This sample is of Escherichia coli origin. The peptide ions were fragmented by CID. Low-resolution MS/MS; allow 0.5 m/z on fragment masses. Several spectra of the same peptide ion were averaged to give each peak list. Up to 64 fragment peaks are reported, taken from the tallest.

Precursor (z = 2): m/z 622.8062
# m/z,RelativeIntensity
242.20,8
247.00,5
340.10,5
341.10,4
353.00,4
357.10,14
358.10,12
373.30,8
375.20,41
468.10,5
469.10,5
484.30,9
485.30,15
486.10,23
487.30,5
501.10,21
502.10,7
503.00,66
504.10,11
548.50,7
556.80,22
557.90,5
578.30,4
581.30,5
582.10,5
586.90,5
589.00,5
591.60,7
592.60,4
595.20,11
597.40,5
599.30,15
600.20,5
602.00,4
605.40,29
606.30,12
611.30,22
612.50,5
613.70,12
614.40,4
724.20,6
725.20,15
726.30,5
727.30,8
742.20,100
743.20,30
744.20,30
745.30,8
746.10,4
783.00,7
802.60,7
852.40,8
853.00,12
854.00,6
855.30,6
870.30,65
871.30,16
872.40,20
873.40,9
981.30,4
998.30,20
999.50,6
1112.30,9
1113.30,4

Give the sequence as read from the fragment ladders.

Given a precursor m/z of 622.8062 and a charge of 2+, the neutral mass equals 1243.598 Da.

From a start of water plus a proton (19.018), the y ions read from the C-terminal end:
y2 247.00: +227.98 = a mass that would fit D + L/I, or E + V, or M + P, or N + N
y3 375.20: +128.20 = K/Q
y4 503.00: +127.80 = K/Q
y6 744.20: +241.20 = a mass that would fit K/Q + L/I
y7 872.40: +128.20 = K/Q
Gap between the last y ion and the whole peptide (MH+): 372.21 = a gap consistent with W + W

b-ion series, N-terminus onward, starting at 1.007 (a proton):
b2 242.20: +241.19 = a mass that would fit K/Q + L/I
b4 501.10: +258.90 = a mass that would fit C + R, or K/Q + M
b6 742.20: +241.10 = a mass that would fit K/Q + L/I
b7 870.30: +128.10 = K/Q
b8 998.30: +128.00 = K/Q
b9 1112.30: +114.00 = N
Step from the last b ion to MH+ less water: 114.29 = N

Between the cleavages of b 242.20 and y 872.40, by the precursor mass: 131.01 = M

Reading, N- to C-terminus: <241.19>M(K/Q)<241.10>(K/Q)(K/Q)NN (unresolved stretches are given as masses).

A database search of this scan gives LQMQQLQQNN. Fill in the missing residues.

241.19 = LQ (calculated 241.143)
241.10 = QL (calculated 241.143)
Its calculated mass is 1243.598 Da, and the precursor gives 1243.598.

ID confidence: secure, 99%
Assignments: 242.20 [b2] | 247.00 [y2] | 357.10 [y3-H2O] | 375.20 [y3] | 486.10 [y4-NH3] | 487.30 [y4-NH3 13C] | 501.10 [b4] | 502.10 [b4 13C] | 503.00 [y4] | 504.10 [y4 13C] | 613.70 [parent-H2O^2] | 724.20 [b6-H2O] | 725.20 [b6-NH3] | 727.30 [y6-NH3] | 742.20 [b6] | 743.20 [b6 13C] | 744.20 [y6] | 745.30 [y6 13C] | 852.40 [b7-H2O] | 855.30 [y7-NH3] | 870.30 [b7] | 871.30 [b7 13C] | 872.40 [y7] | 873.40 [y7 13C] | 981.30 [b8-NH3] | 998.30 [b8] | 1112.30 [b9] | 1113.30 [b9 13C]